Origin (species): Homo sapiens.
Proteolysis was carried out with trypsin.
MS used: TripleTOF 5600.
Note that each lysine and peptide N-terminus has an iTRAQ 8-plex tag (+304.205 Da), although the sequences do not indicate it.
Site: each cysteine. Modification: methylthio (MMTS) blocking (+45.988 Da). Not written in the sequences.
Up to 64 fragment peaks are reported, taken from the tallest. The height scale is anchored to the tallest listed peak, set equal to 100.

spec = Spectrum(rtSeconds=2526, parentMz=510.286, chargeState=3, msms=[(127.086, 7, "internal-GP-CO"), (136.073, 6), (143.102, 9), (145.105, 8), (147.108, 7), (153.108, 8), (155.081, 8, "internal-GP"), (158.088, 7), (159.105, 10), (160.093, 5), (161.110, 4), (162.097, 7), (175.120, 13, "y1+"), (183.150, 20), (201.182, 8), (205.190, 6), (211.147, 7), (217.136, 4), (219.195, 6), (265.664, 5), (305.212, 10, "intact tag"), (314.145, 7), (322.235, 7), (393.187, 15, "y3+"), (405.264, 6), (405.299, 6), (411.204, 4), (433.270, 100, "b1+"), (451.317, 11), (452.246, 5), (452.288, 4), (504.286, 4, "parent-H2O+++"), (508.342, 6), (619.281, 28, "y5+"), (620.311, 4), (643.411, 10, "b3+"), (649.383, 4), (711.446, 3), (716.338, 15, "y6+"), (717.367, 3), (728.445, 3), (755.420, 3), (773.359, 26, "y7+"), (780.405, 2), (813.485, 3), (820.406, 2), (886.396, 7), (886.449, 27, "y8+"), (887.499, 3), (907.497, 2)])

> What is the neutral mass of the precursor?
Neutral mass = 3 × (m/z − 1.00728) = 1527.836 Da.

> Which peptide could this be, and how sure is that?
QPLLGPPESMR (confidence 99%)

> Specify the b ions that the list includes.
b1 and b3.